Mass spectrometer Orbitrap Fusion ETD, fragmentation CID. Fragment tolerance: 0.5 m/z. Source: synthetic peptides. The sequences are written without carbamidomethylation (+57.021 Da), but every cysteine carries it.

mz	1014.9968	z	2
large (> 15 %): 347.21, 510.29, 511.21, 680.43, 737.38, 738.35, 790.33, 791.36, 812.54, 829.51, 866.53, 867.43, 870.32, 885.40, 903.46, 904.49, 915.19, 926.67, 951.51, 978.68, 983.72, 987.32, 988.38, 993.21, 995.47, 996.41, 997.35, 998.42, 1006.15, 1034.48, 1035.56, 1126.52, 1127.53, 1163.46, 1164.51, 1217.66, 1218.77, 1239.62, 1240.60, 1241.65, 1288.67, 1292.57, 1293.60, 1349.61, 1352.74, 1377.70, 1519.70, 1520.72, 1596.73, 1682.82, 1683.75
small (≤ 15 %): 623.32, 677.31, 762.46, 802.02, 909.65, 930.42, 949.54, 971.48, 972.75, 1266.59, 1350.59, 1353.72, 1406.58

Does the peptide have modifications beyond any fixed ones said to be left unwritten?
No.

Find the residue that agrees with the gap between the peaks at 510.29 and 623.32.
Here the gap is 113.03, a match for leucine or isoleucine (L/I) with its residue mass of 113.08.

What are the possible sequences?
DFGLDEILMEEGGIYSLK (0.99)

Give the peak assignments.
347.21 y3, 510.29 y4, 511.21 y4 M+1, 623.32 y5, 677.31 b6, 680.43 y6, 737.38 y7, 738.35 y7 M+1, 762.46 a7, 790.33 b7, 791.36 b7 M+1, 866.53 y8, 867.43 y8 M+1, 885.40 b8-18, 903.46 b8, 904.49 b8 M+1, 995.47 y9, 996.41 y9 M+1, 1006.15 p-18(2+), 1034.48 b9, 1035.56 b9 M+1, 1126.52 y10, 1127.53 y10 M+1, 1163.46 b10, 1164.51 b10 M+1, 1239.62 y11, 1240.60 y11 M+1, 1292.57 b11, 1293.60 b11 M+1, 1349.61 b12, 1350.59 b12 M+1, 1352.74 y12, 1353.72 y12 M+1, 1406.58 b13, 1519.70 b14, 1520.72 b14 M+1, 1596.73 y14, 1682.82 b15, 1683.75 b15 M+1